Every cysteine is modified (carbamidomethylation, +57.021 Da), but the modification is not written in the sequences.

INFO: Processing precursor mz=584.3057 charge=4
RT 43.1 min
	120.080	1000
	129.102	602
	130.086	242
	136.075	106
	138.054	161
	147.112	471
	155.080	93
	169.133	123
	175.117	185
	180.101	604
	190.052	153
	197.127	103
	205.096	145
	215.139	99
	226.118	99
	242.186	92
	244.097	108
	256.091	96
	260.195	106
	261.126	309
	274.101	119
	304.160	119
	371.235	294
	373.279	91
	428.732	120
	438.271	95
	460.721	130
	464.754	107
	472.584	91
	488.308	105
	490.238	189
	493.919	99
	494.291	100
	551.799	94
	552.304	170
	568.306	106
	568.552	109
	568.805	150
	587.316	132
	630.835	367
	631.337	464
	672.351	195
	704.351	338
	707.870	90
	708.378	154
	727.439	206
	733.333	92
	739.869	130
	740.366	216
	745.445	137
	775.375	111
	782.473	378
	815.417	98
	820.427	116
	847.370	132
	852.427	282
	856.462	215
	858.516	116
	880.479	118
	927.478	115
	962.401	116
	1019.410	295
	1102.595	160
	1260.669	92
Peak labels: y1-H2O = 129.102, y1 = 147.112, y11++ isotope = 631.337, y11++ = 630.835, y12++ = 704.351, b2 = 261.126, y16++ = 852.427, y1-NH3 = 130.086, y13++ isotope = 740.366, b8 = 856.462, y6-H2O = 727.439, y12-CH4SO++ = 672.351, y9 = 1102.595, y13-CH4SO++ isotope = 708.378, precursor-CH4SO++++ 2nd isotope = 568.805, y6 = 745.445, y10++ = 587.316, y13++ = 739.869, b8++ = 428.732, int. SAD = 274.101, y16-CH4SO++ = 820.427, y7 = 858.516, precursor-CH4SO++++ isotope = 568.552, precursor-CH4SO++++ = 568.306, y2 = 260.195, y4 = 488.308, b2-CH4SO = 197.127, y8++ = 494.291, int. PGA = 226.118, int. SAD-H2O = 256.091, y9++ = 551.799, y2-H2O = 242.186, y11 = 1260.669, y3 = 373.279, y13-CH4SO++ = 707.870
Putative peptide: LM[Oxidation]LKEPGAAM[Oxidation]SADELEKDLIK
Est. probability: 0.99
Runners-up: none
Chemical formula: C100H172N24O35S2
Calculated mass: 2333.1858 Da
Error: +3.4 ppm
Explained intensity: 54%
Bond coverage: 14 of 20
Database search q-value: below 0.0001
From protein: mRNA-decapping enzyme 1 (dcap-1, Q9N363)
Residues: 209-229
Species: Caenorhabditis elegans
Residues the ladder does not order: L1-M2, L3-E5, P6-A8, E16-K17

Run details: In terms of species, the sample is from Caenorhabditis elegans. Sample conditions: material: embryos; treatment: heat stress (26 °C); extract: GFP-Trap immunoprecipitation. The digest was prepared with trypsin. For these measurements the instrument was Orbitrap Exploris 480 and fragmentation was done by HCD.